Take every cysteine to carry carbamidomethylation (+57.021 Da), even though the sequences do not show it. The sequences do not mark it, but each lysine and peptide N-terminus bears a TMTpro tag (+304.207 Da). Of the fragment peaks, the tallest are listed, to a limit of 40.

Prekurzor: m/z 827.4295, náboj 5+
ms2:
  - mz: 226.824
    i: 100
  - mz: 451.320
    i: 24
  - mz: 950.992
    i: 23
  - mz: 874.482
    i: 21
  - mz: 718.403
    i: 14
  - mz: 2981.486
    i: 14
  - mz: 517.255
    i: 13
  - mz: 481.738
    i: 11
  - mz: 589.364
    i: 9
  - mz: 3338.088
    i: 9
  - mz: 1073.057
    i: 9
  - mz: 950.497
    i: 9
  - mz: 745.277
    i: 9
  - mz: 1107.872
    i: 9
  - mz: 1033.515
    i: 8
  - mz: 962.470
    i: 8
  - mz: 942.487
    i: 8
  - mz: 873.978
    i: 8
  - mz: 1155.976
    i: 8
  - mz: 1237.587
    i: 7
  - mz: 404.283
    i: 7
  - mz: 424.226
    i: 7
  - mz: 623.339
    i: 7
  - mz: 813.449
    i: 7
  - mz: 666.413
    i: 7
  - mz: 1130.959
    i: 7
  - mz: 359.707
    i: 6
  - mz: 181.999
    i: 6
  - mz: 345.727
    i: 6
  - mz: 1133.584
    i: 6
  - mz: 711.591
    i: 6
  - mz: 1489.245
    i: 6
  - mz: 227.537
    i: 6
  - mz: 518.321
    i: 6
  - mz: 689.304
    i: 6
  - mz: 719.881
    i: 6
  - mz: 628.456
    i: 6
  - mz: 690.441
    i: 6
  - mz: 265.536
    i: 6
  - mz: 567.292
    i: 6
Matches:
* VNAEEDAVILFAHADPFNEPVISHGPFVM[+15.9949]NTK, strong
Formula: C175[13C]14H288N42[15N]4O55S
Share of listed intensity explained: 26%
Cleavages seen: 12 of 31
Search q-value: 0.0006
From protein: Putative pirin-related protein (Bd0309, Q6MQZ2)
Position in protein: 227-258
Neutral mass: 4132.111 Da
Fragment assignments:
ion	m/z
b1	404.283
y1	451.320
b2	518.321
b3	589.364
y3	666.413
b4	718.403
y4	813.449
y13^2	873.978
b15^2	950.497
b6	962.470
b7	1033.515
b25^2	1489.245

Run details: Sample source (organism): Bdellovibrio bacteriovorus HD100. Sample conditions: strain: HD100 and K-12 MG1655; material: cell pellet; genotype: wild type; medium: Ca/HEPES buffer. Protease used: trypsin. The spectra were recorded on Orbitrap Fusion Lumos.